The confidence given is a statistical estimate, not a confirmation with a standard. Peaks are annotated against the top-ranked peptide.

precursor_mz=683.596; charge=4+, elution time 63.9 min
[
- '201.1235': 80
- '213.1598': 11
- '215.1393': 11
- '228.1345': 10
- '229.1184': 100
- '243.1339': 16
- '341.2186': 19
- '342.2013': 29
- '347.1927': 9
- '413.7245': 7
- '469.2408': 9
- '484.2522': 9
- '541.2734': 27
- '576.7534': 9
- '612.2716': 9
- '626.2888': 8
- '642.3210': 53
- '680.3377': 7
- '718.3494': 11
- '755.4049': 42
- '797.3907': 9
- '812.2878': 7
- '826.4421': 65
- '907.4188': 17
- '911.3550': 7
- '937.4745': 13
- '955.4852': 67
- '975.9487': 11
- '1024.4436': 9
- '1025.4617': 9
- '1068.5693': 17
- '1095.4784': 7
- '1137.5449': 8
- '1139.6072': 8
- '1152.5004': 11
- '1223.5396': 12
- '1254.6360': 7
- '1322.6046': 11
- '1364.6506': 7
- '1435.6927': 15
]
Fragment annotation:
347.1927: y3 +AEK
484.2522: y4 +H
541.2734: y5 +G
642.3210: y6 +T
755.4049: y7 +L
826.4421: y8 +A
413.7245: y8^2+
955.4852: y9 +E
1068.5693: y10 +L
1139.6072: y11 +A
1254.6360: y12 +D
907.4188: y17^2+
975.9487: y18^2+ +H
797.3907: y22^3+
229.1184: b2 +VE
342.2013: b3 +L
937.4745: y9-H2O
469.2408: y9-H2O^2+
1137.5449: y21-NH3^2+
201.1235: a2
213.1598: int. LV
215.1393: int. LT
228.1345: int. VQ
243.1339: int. EL
341.2186: int. LVQ
Possible identities:
* VELVQIVHPDESMDALEALTGHAEK (firm)
PTMs: none
Monoisotopic mass: 2730.3534 Da
Explained intensity: 83%
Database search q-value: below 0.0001
Protein: Serine--tRNA ligase (serS, Q7N6E7)
Location: 289-313
Order not shown by the fragments: V1-E2, V4-V7, P9-M13, A23-K25

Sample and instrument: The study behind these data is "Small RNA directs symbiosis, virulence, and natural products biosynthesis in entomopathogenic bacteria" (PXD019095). The analysed material came from Photorhabdus laumondii. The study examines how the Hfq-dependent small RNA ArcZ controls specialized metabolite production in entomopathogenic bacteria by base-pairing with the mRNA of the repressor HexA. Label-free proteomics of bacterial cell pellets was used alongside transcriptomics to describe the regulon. Enzymatic digestion was performed using trypsin. Analysis was carried out on Q Exactive.